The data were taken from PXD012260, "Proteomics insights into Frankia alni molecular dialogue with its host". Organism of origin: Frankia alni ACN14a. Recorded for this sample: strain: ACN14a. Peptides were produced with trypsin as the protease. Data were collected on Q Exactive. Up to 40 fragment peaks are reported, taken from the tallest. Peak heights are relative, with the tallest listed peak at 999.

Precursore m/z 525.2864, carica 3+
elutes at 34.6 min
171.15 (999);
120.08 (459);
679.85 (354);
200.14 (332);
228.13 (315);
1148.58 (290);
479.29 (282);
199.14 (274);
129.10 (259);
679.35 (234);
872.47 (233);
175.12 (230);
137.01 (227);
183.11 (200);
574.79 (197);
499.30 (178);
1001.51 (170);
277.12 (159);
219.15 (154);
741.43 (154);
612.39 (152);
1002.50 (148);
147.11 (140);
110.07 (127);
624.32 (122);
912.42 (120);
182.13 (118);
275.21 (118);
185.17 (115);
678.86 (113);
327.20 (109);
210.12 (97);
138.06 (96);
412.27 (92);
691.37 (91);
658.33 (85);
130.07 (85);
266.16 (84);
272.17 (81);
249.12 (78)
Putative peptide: VVQVFEMELSHKK
Confidence: 99%
Elemental formula: C71H116N18O20S
Matched intensity: 72%
Cleavages seen: 11 of 12
Protein: SnoaL-like polyketide cyclase (FRAAL4775, Q0RGH1)
Location: 38-50
Observed mass: 1572.837 Da
Fragment ions:
171.15 (999) [a2];
120.08 (459) [immonium F];
679.85 (354) [y11-NH3^2];
200.14 (332) [internal VQ-CO];
228.13 (315) [internal VQ];
1148.58 (290) [y9];
479.29 (282) [?];
199.14 (274) [b2];
129.10 (259) [y1-H2O];
679.35 (234) [y11-H2O^2];
872.47 (233) [y7];
175.12 (230) [?];
137.01 (227) [?];
183.11 (200) [?];
574.79 (197) [y9^2];
499.30 (178) [y4];
1001.51 (170) [y8];
277.12 (159) [internal FE];
219.15 (154) [?];
741.43 (154) [y6];
612.39 (152) [y5];
1002.50 (148) [?];
147.11 (140) [y1];
110.07 (127) [immonium H];
624.32 (122) [y10^2];
912.42 (120) [?];
182.13 (118) [?];
275.21 (118) [y2];
185.17 (115) [?];
678.86 (113) [?];
327.20 (109) [b3];
210.12 (97) [?];
138.06 (96) [?];
412.27 (92) [y3];
691.37 (91) [?];
658.33 (85) [?];
130.07 (85) [?];
266.16 (84) [internal HK];
272.17 (81) [?];
249.12 (78) [internal FE-CO]